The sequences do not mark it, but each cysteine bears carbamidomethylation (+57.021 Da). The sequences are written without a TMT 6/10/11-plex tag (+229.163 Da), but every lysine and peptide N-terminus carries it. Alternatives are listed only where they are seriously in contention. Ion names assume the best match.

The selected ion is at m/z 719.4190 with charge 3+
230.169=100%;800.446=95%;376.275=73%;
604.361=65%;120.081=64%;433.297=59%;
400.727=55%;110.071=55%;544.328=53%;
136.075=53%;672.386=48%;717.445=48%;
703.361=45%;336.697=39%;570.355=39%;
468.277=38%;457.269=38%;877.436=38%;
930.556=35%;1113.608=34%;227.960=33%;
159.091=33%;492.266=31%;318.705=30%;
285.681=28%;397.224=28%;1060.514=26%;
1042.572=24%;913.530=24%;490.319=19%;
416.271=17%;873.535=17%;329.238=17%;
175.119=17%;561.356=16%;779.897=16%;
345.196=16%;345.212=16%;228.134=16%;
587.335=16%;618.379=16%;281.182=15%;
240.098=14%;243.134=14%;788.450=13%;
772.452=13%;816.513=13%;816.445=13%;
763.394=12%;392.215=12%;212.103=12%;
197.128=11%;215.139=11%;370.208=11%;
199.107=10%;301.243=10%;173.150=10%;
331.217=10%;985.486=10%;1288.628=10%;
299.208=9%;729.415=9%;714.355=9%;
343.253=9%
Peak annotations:
y1: 376.275
y2: 490.319
y3: 604.361
y4: 717.445
y5: 816.513
y6: 873.535
y7: 930.556
b1: 329.238
b2: 416.271
b3: 544.328
b4: 672.386
b5: 800.446
b6: 913.530
b7: 1042.572
b8: 1113.608
y3-NH3: 587.335
y7-NH3++: 457.269
a1: 301.243
a5: 772.452
int IGG: 228.134
int QQI: 370.208
cleaved tag: 230.169
Best candidate: VSQQQIEAIGGVLNNK, very strong
Elemental formula: C88[13C]8H164N24[15N]2O29
Calculated mass: 2155.2367 Da
Explained intensity: 44%
Bonds covered: 15 of 15
Taxon: Drosophila melanogaster

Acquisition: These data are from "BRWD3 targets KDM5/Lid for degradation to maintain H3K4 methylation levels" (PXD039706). The biological material was derived from Drosophila melanogaster. Recorded for this sample: material: embryos; time: 18-24 h after egg laying; extract: anti-HA immunoprecipitation; mixed conditions: BRWD3-HA IP and Oregon-R control IP, 3 replicates each. The protease used was trypsin. Which instrument and fragmentation? Orbitrap Fusion and HCD.